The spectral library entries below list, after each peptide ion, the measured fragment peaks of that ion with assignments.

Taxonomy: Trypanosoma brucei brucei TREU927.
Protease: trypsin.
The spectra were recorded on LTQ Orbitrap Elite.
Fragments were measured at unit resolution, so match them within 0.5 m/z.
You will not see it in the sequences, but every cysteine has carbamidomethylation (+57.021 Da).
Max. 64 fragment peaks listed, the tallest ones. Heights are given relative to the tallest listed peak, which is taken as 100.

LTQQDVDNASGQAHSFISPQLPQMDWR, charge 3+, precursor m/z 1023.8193
(361.18 13) <y2>
(586.07 17) <y9^2>
(629.29 12) <y10^2 or b12^2>
(754.47 10)
(810.49 9)
(832.46 100) <y6>
(833.53 59) <y6+i>
(834.60 13)
(850.46 10) <b16^2>
(892.85 9)
(897.69 12)
(899.02 10)
(906.91 28) <b17^2 or y15^2>
(907.54 20)
(908.51 13)
(941.83 19)
(942.54 10)
(945.59 14) <y7>
(946.74 51)
(951.54 11)
(952.72 13) <y25^3>
(971.39 9) <y16^2>
(984.89 14)
(985.94 17)
(993.59 53)
(999.47 15)
(1000.16 18)
(1001.99 35)
(1002.61 44)
(1005.85 12)
(1006.99 15)
(1009.34 20)
(1015.50 35)
(1043.22 15) <y18^2>
(1078.88 23) <y19^2>
(1102.26 15)
(1111.00 23)
(1119.88 37) <b21^2>
(1120.71 14)
(1135.87 31) <y20^2>
(1136.65 15)
(1170.60 46) <y9>
(1171.68 32) <y9+i>
(1193.39 71) <y21^2>
(1194.14 17)
(1242.92 30) <y22^2>
(1243.87 13)
(1257.66 70) <y10 or b12>
(1258.77 39)
(1300.46 50) <y23^2>
(1301.28 18)
(1355.51 23) <b25^2 or y24-H2O^2>
(1356.23 22)
(1364.35 31) <y24^2>
(1365.23 17)
(1370.85 20) <y11>
(1419.57 14)
(1420.39 18)
(1428.80 12)
(1470.93 10)
(1471.89 9)
(1616.83 11)
(1745.03 10)
(1890.94 9)
Confidence: 99%

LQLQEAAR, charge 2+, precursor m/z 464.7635
(175.13 4) <y1>
(208.13 7)
(225.06 18) <b2-NH3>
(242.13 60) <b2>
(243.17 3)
(246.12 5) <y2>
(257.23 5)
(258.21 5)
(285.09 14)
(286.15 8)
(292.29 3)
(317.28 9) <y3>
(344.27 7)
(348.49 4)
(349.35 3)
(355.31 12) <b3>
(366.21 3)
(371.84 3)
(392.88 9)
(393.82 6)
(394.94 3)
(399.33 7)
(408.33 11) <y7^2>
(411.80 5)
(414.18 4)
(424.44 5)
(426.82 3)
(429.08 5)
(432.90 20)
(434.01 14)
(434.75 3)
(437.03 3)
(437.81 4)
(440.33 3)
(441.87 50)
(442.89 15)
(443.75 3)
(444.38 4)
(446.23 26) <y4>
(447.29 27)
(448.41 8)
(449.48 7)
(450.27 14)
(451.07 3)
(453.33 4)
(454.95 79)
(456.03 50)
(456.80 8)
(458.38 4)
(483.45 3) <b4>
(519.12 3)
(529.39 3)
(530.60 3)
(574.33 30) <y5>
(575.41 3) <y5+i>
(595.56 3)
(609.99 5)
(612.35 3) <b5>
(641.43 8)
(642.37 18)
(643.46 8)
(687.43 100) <y6>
(688.39 18) <y6+i>
(789.42 3)
Confidence: 99%

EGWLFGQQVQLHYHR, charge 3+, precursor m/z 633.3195
(272.21 4)
(312.30 2)
(314.20 2)
(327.27 1)
(355.23 8) <b3-H2O>
(356.23 2) <b3-H2O+i>
(373.19 6) <b3>
(413.31 2)
(427.58 2)
(429.37 2)
(440.25 10)
(441.31 3)
(458.24 2)
(468.24 17) <b4-H2O>
(469.28 5) <b4-H2O+i>
(475.30 5) <y3>
(476.72 6) <y7^2>
(477.57 2)
(486.25 4) <b4>
(509.59 7)
(523.36 1)
(532.26 4)
(533.11 3)
(540.99 12) <y8^2>
(542.18 2)
(555.78 2)
(571.44 15) <y13^3>
(572.08 3)
(587.21 3)
(588.48 2)
(596.52 2)
(604.83 4) <y9^2>
(605.55 5)
(610.85 2)
(612.35 8) <y4>
(613.50 3) <y4+i>
(615.41 21) <b5-H2O>
(616.43 8) <b5-H2O+i>
(621.78 10)
(624.61 6)
(625.47 4)
(672.60 2)
(698.73 1)
(707.13 100) <y11^2>
(708.03 17)
(725.58 5) <y5>
(726.54 2) <y5+i>
(734.38 2)
(735.09 2)
(763.73 36) <y12^2>
(764.54 6)
(786.31 1)
(791.51 3)
(792.61 1)
(812.93 10)
(813.84 2)
(853.59 6)
(854.60 2)
(856.80 4)
(857.58 1)
(875.58 1)
(952.65 2) <y7>
(954.64 3)
(955.65 2)
Confidence: 99%